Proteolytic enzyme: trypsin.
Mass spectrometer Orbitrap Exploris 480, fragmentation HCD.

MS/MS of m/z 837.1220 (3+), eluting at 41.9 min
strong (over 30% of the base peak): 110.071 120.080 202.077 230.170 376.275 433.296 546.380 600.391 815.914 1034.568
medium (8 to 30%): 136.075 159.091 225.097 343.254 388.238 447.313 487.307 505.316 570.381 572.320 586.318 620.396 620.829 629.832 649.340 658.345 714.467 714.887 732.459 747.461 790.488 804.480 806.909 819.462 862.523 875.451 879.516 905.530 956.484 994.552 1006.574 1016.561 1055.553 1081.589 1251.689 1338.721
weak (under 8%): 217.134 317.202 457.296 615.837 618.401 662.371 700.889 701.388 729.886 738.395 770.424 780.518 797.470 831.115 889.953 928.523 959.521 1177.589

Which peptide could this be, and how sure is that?
(tmt)-SAVLFGTEHSGLSDFWIGK(tmt), confident, 99%

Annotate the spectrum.
110.071,H immonium
120.080,F immonium
159.091,W immonium
225.097,internal-HS
230.170,cleaved tag
317.202,b1
376.275,y1
388.238,b2
433.296,y2
487.307,b3
546.380,y3
586.318,b9++
600.391,b4
620.829,b10-H2O++
629.832,b10++
649.340,b11-H2O++
658.345,b11++
714.887,b12++
729.886,y11-NH3++
732.459,y4
738.395,y11++
747.461,b5
804.480,b6
806.909,b14-H2O++
815.914,b14++
831.115,parent-H2O+++
905.530,b7
994.552,y6
1006.574,a8
1016.561,b8-H2O
1034.568,b8
1081.589,y7
1251.689,y9
1338.721,y10